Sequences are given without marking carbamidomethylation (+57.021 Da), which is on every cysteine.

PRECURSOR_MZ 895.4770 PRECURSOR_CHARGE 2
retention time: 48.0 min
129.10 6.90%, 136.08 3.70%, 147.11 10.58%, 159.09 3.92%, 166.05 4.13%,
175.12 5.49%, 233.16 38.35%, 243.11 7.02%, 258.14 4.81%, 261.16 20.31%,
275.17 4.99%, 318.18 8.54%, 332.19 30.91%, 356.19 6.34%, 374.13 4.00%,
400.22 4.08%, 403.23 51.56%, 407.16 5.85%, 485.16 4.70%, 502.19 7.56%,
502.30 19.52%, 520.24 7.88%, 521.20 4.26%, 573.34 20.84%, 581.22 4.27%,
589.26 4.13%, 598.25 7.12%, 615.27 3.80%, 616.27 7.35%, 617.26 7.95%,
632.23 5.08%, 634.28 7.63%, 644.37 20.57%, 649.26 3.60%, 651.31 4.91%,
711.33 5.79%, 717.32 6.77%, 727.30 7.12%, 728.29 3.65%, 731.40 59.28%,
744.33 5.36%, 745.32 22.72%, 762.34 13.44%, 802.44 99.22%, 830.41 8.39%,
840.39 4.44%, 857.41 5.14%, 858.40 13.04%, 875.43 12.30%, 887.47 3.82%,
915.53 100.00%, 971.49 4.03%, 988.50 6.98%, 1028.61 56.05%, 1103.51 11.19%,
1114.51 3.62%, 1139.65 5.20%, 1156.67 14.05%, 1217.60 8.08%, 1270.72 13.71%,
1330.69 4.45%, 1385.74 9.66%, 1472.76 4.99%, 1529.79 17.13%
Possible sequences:
1. LFGSDNQLLASAAVAGQK, probability 99%
Mods: none; Molecular formula: C78H128N22O26; Calculated monoisotopic mass: 1788.9370 Da; Mass error: +1.4 ppm; Explained intensity: 84%; Backbone bonds with an ion: 16 of 17; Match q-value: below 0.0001; Protein match: Uncharacterized protein (H16_A0529, Q0KE92); Taxon: Cupriavidus necator; Observed mass: 1788.939 Da; Residues the ladder does not order: L1-F2
Peaks accounted for:
129.10 6.90% [y_1-H2O], 136.08 3.70% [?], 147.11 10.58% [y_1], 159.09 3.92% [?], 166.05 4.13% [?],
175.12 5.49% [?], 233.16 38.35% [a_2], 243.11 7.02% [NQ internal], 258.14 4.81% [y_2-NH3], 261.16 20.31% [b_2],
275.17 4.99% [y_2], 318.18 8.54% [b_3], 332.19 30.91% [y_3], 356.19 6.34% [NQL internal], 374.13 4.00% [GSDN internal],
400.22 4.08% [?], 403.23 51.56% [y_4], 407.16 5.85% [FGSD internal], 485.16 4.70% [?], 502.19 7.56% [?],
502.30 19.52% [y_5], 520.24 7.88% [b_5], 521.20 4.26% [?], 573.34 20.84% [y_6], 581.22 4.27% [?],
589.26 4.13% [?], 598.25 7.12% [?], 615.27 3.80% [?], 616.27 7.35% [b_6-H2O], 617.26 7.95% [b_6-NH3],
632.23 5.08% [?], 634.28 7.63% [b_6], 644.37 20.57% [y_7], 649.26 3.60% [?], 651.31 4.91% [?],
711.33 5.79% [?], 717.32 6.77% [?], 727.30 7.12% [?], 728.29 3.65% [?], 731.40 59.28% [y_8],
744.33 5.36% [b_7-H2O], 745.32 22.72% [b_7-NH3], 762.34 13.44% [b_7], 802.44 99.22% [y_9], 830.41 8.39% [?],
840.39 4.44% [?], 857.41 5.14% [b_8-H2O], 858.40 13.04% [b_8-NH3], 875.43 12.30% [b_8], 887.47 3.82% [?],
915.53 100.00% [y_10], 971.49 4.03% [?], 988.50 6.98% [b_9], 1028.61 56.05% [y_11], 1103.51 11.19% [?],
1114.51 3.62% [?], 1139.65 5.20% [y_12-NH3], 1156.67 14.05% [y_12], 1217.60 8.08% [?], 1270.72 13.71% [y_13],
1330.69 4.45% [?], 1385.74 9.66% [y_14], 1472.76 4.99% [y_15], 1529.79 17.13% [y_16]

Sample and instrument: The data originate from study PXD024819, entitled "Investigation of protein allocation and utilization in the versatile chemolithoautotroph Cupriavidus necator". Taxonomy: Cupriavidus necator H16. Conditions of this sample: strain: H16 (DSM 428); genome: GCA_000009285.2; material: whole cells; setting: chemostat steady state; medium: minimal medium, ammonium limitation (fructose carbon source); dilution rate: 0.25 per hour. Digestion of the proteins employed trypsin. Precursors were fragmented using HCD; instrument: Q Exactive HF.